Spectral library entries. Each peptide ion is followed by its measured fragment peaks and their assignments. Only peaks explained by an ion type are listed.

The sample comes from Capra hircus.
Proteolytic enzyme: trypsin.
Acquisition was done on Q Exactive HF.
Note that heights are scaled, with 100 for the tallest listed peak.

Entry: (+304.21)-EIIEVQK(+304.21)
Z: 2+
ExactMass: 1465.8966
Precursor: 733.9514
mz: [102.055,305.209,406.256,434.251,451.313,519.342,529.323,547.335,562.346,579.372,660.419,678.434,761.465,789.463,807.486,888.533,920.559,1016.588,1033.639]
intensity: [8.80,13.87,6.20,100.00,28.69,15.92,4.71,52.43,7.87,13.55,33.18,10.74,8.51,48.80,7.47,19.29,7.78,6.86,5.83]
annotation: ["imm. E","cleaved tag","a1+","b1+","y1+","a2+","b2-H2O+","b2+","y2-NH3+","y2+","b3+","y3+","a4+","b4+","y4+","b5+","y5+","b6+","y6+"]
Reliability: 99%

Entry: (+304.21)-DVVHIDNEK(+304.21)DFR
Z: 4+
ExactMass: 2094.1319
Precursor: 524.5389
mz: [110.071,112.087,158.093,175.119,223.156,237.134,251.151,305.161,322.188,366.177,378.220,420.236,437.216,491.310,492.272,493.260,519.305,548.335,556.802,590.377,614.316,618.373,670.859,739.386,755.435,791.416,1112.594,1227.625,1340.690]
intensity: [100.00,2.17,3.23,10.99,11.08,2.22,3.81,4.08,48.24,1.35,5.88,64.65,1.81,7.71,2.09,1.89,35.55,1.41,5.37,5.28,7.50,27.54,5.87,3.07,2.04,2.94,1.38,3.24,1.20]
annotation: ["imm. H","imm. R-NH3","y1-NH3+","y1+","int. HI-CO","int. VH","int. HI","y2-NH3+","y2+","int. HID","b4++","b1+","y3+","a2+","b6++","y9+++","b2+","int. K(+304.21)D","y6++","a3+","y7++","b3+","y8++","y9++","b4+","int. DNEK(+304.21)","y6+","y7+","y8+"]
Reliability: 99%